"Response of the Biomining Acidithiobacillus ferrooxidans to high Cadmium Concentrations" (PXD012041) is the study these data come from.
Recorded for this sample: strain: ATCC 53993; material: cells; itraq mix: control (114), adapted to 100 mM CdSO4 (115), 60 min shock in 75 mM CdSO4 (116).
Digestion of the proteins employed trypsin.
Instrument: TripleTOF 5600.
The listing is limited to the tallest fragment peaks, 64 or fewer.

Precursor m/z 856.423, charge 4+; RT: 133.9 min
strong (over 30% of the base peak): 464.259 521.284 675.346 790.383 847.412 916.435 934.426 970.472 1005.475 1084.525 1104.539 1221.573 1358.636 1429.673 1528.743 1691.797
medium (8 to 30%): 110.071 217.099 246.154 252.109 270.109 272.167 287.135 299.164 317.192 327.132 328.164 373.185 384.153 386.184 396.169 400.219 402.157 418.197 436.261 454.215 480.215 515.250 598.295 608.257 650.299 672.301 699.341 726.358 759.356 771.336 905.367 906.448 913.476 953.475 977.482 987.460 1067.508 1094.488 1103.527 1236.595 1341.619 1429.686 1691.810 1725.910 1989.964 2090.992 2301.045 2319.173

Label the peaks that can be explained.
imm. H	110.071
b1	246.154
HN internal	252.109
PGD internal	270.109
y2	272.167
TGQ internal	287.135
b2	317.192
YY internal	327.132
PFQ internal	373.185
TGQL internal	400.219
a3	436.261
b3	464.259
b4	521.284
y4	598.295
b6	675.346
y5	726.358
b7	790.383
b8	847.412
b9-H2O	916.435
b9	934.426
y7	970.472
a10	977.482
b10-H2O	987.460
b10	1005.475
y8-NH3	1067.508
y8	1084.525
y18++	1103.527
b11	1104.539
y9	1221.573
y21-NH3++	1236.595
y10-NH3	1341.619
y10	1358.636
y11	1429.673
y12	1528.743
y13	1691.810
y16	1989.964
y17	2090.992
y19	2319.173

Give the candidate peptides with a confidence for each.
* [iTRAQ4plex]-TAFGPGDGSAVIDTGQLYVAHHNPFQYYPR, probability 99%

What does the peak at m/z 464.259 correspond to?
m/z 464.259 = b3; the first 3 residues (TAF), charge 1+.

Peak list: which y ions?
y2, y4, y5, y7, y8, y9, y10, y11, y12, y13, y16, y17, y18 and y19.

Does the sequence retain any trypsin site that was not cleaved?
Missed sites: 0.